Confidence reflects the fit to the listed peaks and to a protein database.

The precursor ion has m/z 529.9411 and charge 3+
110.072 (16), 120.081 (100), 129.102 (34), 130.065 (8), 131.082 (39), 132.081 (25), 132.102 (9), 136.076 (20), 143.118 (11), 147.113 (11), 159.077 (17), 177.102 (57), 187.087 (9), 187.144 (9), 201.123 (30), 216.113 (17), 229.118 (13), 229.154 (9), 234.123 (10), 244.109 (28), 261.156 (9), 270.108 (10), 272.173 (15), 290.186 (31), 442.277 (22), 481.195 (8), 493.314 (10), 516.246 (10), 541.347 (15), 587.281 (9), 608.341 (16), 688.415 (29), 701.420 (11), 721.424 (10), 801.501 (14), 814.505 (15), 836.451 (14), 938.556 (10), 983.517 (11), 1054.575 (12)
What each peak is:
147.113: y1 +K
493.314: y4 +AFK
608.341: y5 +D
721.424: y6 +L
836.451: y7 +D
983.517: y8 +F
129.102: y1-H2O
516.246: b4-H2O
587.281: b5-H2O
177.102: a1
290.186: a2
120.081: imm F
Interpretation: [Carbamidomethyl]-FLDTAFDLDAFKK
Confidence in the match: about even, 55%
Next best: FLD[Carbamidomethyl]TAFDLDAFKK (less likely, 20%); anything else (less likely, 25%)
Neutral mass: 1586.801 Da

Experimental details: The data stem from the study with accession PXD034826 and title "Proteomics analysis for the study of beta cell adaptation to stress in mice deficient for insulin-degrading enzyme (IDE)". organism=Mus musculus. Conditions of this sample: strain: NOD; material: pancreatic islets. Digestion: trypsin. The spectra were recorded on timsTOF. These are deconvoluted peaks, so an ion of higher charge, the precursor included, can appear at its 1+ m/z.